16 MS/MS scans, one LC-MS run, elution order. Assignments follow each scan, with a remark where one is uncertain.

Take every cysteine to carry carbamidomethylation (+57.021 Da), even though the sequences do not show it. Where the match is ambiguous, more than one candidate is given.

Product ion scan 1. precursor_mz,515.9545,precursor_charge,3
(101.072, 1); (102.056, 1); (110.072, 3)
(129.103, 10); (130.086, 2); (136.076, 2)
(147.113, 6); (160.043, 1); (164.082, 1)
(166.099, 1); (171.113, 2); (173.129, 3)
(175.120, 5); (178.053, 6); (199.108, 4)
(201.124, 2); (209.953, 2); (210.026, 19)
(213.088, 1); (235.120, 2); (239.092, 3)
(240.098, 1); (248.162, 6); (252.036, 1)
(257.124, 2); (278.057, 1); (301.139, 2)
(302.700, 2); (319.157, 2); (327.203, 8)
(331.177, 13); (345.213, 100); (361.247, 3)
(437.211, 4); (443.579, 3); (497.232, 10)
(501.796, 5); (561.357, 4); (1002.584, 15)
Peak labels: y1 147.11; y2 248.16; y3 361.25; y5 561.36; y9 1002.58; y9^2+ 501.80; b2 201.12; y1-H2O 129.10; y1-NH3 130.09; a2 173.13; immonium Q 101.07
Best candidate: VTQQSPDTKTVITK
Conf.: 90%
Modifications: none
Calculated mass: 1544.8410 Da
Error: +0.4 ppm
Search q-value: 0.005
Species: Chlamydomonas reinhardtii

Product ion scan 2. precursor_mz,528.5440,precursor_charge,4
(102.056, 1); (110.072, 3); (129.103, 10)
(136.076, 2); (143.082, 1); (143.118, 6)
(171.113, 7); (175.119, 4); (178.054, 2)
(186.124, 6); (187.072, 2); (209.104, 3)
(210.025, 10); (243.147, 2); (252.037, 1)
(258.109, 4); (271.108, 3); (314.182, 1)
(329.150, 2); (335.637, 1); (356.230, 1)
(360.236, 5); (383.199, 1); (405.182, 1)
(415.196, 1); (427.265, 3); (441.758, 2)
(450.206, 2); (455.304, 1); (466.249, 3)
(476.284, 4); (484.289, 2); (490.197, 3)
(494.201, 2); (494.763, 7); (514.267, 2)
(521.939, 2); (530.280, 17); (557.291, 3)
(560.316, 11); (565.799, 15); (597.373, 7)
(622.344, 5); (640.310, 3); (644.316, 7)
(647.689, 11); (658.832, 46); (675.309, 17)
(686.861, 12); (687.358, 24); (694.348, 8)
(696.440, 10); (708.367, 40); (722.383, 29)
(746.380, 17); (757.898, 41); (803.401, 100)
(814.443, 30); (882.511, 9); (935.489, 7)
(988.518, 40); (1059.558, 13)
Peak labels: -
Best candidate: unidentified

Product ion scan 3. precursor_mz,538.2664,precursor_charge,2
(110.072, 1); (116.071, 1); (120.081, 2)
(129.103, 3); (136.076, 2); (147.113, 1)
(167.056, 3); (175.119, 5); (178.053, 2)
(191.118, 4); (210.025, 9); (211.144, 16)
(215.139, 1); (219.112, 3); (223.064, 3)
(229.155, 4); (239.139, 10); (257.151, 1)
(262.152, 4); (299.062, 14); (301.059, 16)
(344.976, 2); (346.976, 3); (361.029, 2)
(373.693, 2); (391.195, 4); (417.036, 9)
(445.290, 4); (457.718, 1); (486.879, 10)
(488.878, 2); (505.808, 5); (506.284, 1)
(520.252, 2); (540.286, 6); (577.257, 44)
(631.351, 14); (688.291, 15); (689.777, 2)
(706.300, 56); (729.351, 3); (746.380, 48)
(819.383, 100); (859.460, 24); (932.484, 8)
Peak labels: -
Best candidate: no confident match

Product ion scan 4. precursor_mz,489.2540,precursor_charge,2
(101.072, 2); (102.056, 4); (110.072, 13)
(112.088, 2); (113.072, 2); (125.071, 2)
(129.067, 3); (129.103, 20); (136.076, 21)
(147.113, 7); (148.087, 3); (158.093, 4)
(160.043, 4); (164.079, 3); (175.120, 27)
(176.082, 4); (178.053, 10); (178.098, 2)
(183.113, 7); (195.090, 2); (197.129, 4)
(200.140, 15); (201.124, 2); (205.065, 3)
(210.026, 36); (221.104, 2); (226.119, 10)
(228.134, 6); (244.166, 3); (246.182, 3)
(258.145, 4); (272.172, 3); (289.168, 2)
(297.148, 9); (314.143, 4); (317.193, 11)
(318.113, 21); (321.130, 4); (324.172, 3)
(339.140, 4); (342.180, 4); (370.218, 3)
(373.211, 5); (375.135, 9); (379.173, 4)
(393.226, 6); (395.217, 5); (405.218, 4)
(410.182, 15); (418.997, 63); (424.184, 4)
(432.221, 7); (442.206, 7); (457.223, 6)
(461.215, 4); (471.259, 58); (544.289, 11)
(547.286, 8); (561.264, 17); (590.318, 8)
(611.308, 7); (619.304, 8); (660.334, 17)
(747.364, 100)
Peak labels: -
Best candidate: no peptide assigned

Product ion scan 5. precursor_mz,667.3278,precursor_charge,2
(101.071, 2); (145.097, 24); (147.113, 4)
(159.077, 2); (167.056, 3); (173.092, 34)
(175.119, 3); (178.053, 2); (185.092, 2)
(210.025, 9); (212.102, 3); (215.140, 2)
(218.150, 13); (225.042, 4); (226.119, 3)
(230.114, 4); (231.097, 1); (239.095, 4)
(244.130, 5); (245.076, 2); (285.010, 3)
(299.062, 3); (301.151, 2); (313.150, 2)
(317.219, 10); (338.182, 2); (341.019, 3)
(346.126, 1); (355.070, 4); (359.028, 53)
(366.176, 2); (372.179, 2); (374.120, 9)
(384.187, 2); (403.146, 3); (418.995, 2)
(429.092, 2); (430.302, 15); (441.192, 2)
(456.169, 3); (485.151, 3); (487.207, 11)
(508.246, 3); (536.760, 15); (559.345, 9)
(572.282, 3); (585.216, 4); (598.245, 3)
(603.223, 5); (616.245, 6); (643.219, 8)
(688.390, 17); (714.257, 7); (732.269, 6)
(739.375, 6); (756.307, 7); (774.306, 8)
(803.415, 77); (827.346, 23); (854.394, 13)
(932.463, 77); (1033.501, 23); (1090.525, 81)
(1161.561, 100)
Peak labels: -
Best candidate: unassigned

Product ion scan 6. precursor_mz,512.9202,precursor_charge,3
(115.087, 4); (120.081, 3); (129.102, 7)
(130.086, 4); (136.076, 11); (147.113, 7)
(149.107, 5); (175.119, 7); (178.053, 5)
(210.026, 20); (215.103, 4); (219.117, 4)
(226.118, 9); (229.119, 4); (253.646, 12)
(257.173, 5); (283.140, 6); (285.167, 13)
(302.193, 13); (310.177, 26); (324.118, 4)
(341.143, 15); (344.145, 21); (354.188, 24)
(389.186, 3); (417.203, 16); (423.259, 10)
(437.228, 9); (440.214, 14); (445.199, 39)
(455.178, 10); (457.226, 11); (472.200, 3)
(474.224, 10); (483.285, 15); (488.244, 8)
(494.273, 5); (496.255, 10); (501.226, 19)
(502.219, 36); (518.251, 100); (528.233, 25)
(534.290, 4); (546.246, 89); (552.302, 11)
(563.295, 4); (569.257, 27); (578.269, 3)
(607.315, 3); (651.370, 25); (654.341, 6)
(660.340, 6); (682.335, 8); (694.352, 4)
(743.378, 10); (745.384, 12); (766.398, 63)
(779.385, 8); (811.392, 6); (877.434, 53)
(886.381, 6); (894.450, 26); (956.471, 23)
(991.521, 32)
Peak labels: y1 147.11; y2 310.18; y3 423.26; y4 552.30; y5 651.37; y6 766.40; y7 894.45; y8 991.52; y8^2+ 496.26; b3 285.17; b4 445.20; b5 546.25; b8 886.38; y1-H2O 129.10; y1-NH3 130.09; y4-H2O 534.29; y7-NH3 877.43; b5-H2O 528.23; a3 257.17; a4 417.20; a5 518.25; internal DV 215.10; internal PQ 226.12; internal VE 229.12; internal PQD 341.14; internal DVE 344.15; internal PQDV 440.21; internal DVEI 457.23; internal QDVE 472.20; internal PQDVE 569.26; internal PQDVEI 682.34; immonium Y 136.08
Best candidate: RGACTPQDVEIYK
Conf.: 99%
Modifications: only the fixed ones
Calculated mass: 1535.7402 Da
Error: -0.9 ppm
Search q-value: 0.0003
Species: Chlamydomonas reinhardtii

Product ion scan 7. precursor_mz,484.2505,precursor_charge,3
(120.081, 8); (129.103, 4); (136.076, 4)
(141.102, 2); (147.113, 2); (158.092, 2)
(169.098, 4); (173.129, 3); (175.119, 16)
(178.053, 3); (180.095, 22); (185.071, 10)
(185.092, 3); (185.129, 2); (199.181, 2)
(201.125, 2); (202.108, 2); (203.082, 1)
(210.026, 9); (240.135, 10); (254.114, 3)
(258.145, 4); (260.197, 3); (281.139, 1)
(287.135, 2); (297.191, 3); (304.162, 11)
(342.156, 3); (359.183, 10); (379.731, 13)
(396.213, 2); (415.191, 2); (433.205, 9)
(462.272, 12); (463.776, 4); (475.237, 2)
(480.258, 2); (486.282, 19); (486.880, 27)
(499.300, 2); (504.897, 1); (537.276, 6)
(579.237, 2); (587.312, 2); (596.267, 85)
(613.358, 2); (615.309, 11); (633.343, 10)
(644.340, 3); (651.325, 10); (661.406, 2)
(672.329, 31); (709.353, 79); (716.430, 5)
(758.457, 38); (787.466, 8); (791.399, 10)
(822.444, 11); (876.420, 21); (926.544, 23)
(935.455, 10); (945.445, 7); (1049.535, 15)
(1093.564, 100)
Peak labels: -
Best candidate: no reliable match

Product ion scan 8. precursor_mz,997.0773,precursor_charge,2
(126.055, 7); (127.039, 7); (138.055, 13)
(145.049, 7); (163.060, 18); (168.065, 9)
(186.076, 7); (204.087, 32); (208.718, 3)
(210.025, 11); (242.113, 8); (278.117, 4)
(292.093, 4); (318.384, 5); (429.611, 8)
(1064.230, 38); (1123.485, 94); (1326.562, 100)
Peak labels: -
Best candidate: unidentified

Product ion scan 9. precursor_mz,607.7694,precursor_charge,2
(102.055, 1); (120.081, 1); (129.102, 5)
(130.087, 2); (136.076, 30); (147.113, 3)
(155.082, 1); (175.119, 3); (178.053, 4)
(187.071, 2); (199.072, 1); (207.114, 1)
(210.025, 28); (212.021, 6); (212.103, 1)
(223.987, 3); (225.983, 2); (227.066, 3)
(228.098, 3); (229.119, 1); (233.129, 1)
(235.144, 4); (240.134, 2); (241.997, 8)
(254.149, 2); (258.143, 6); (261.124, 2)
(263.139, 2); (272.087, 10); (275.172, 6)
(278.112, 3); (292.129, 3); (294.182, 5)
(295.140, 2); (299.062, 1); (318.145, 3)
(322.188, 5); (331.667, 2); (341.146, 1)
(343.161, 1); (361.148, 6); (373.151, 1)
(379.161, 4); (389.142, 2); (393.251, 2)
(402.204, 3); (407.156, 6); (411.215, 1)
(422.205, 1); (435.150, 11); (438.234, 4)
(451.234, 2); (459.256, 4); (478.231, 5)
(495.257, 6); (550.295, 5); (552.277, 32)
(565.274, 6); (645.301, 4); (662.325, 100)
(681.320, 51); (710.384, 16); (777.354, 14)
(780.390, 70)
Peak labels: -
Best candidate: no peptide assigned

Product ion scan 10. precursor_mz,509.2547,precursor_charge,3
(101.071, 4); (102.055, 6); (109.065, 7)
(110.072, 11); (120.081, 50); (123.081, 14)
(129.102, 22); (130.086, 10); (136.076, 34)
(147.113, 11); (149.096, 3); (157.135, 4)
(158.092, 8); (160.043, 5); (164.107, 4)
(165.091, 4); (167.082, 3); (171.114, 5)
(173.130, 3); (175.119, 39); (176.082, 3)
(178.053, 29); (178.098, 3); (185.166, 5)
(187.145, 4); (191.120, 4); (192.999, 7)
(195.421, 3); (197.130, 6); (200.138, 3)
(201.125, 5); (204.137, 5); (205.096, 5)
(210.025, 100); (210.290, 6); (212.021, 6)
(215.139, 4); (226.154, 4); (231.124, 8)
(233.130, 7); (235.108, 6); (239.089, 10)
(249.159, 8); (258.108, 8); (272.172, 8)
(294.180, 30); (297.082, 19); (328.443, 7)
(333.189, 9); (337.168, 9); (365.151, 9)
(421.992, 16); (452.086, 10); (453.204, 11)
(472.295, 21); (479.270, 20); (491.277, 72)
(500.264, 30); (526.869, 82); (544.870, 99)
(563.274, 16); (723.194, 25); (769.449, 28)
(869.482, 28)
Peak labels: -
Best candidate: no reliable match

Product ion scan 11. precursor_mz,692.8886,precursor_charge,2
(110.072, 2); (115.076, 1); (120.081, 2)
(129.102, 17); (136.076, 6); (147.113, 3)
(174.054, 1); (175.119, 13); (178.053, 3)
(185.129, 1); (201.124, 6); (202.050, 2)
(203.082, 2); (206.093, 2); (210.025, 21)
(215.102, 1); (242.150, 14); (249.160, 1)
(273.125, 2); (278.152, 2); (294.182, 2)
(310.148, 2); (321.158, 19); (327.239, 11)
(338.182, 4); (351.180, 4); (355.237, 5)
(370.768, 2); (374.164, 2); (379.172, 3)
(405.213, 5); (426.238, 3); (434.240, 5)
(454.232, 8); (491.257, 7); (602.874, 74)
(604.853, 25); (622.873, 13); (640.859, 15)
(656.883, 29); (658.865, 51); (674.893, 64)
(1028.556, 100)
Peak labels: -
Best candidate: no reliable match

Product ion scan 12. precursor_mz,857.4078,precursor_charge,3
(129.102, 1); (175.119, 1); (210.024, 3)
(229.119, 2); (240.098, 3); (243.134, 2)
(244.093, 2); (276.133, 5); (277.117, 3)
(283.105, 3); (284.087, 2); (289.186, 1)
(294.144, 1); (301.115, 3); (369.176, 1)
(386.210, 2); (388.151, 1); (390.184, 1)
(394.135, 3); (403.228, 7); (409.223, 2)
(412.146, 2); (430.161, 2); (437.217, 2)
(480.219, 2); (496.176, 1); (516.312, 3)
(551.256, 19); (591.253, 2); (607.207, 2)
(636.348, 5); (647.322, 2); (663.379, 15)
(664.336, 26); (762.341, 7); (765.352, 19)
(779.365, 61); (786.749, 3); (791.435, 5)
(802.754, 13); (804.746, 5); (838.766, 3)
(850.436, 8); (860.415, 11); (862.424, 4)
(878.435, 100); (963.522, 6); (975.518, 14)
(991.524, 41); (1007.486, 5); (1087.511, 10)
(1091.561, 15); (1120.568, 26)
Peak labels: -
Best candidate: no confident match

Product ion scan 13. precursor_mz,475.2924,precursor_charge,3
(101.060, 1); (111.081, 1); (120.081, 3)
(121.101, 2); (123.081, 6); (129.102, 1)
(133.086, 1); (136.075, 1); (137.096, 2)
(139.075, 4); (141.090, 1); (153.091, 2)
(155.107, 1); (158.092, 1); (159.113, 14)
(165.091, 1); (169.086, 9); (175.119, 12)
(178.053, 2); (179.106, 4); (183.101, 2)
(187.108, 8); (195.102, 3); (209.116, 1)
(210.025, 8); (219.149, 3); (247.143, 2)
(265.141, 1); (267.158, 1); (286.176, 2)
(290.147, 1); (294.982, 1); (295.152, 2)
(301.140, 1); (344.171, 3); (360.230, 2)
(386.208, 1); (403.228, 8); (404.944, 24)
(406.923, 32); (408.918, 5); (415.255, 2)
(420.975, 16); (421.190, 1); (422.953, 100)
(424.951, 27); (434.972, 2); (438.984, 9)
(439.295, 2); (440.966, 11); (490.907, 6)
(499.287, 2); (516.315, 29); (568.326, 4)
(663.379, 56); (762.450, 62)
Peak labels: y1 175.12; y2 290.15; y3 403.23; y4 516.32; b5 499.29; y1-NH3 158.09; y3-NH3 386.21
Best candidate: LLANSKIAPLLDR
Conf.: 55%

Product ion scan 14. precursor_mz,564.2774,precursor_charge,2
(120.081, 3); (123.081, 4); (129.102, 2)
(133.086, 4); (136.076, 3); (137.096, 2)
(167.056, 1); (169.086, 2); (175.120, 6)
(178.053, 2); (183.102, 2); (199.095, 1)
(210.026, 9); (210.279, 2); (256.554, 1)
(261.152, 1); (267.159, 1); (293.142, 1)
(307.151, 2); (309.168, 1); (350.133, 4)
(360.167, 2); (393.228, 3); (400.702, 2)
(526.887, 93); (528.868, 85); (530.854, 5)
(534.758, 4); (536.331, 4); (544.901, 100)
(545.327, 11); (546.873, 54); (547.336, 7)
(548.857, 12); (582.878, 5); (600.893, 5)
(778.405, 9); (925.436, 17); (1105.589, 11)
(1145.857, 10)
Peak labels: -
Best candidate: no peptide assigned

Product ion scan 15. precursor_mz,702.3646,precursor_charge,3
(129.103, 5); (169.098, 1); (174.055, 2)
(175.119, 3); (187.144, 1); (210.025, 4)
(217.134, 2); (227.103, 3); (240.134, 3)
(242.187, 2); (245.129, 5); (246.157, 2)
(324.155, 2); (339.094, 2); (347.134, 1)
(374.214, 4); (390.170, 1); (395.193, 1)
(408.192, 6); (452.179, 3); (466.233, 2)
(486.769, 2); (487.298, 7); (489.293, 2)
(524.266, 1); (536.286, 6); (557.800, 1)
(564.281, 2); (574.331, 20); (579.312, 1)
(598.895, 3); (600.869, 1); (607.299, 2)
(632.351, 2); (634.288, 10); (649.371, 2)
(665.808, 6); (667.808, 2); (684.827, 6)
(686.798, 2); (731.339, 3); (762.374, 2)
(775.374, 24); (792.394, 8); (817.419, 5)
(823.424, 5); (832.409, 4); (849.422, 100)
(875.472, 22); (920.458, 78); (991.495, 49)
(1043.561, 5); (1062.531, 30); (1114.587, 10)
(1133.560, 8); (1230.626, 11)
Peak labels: -
Best candidate: none found

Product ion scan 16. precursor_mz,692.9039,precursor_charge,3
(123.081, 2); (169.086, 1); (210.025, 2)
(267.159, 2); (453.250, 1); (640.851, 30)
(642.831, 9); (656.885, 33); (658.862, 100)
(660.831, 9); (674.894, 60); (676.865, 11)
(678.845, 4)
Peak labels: -
Best candidate: no peptide assigned

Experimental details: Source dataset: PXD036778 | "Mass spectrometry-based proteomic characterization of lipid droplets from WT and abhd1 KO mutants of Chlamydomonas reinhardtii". Organism of origin: Chlamydomonas reinhardtii. Lipid droplets isolated by sucrose gradient flotation from French-press lysed N-starved cells, detergent and salt washed, trypsin digested, nanoLC-MS/MS on Q Exactive HF, label-free. The proteins had been digested by trypsin. Mass spectrometer used: Q Exactive HF.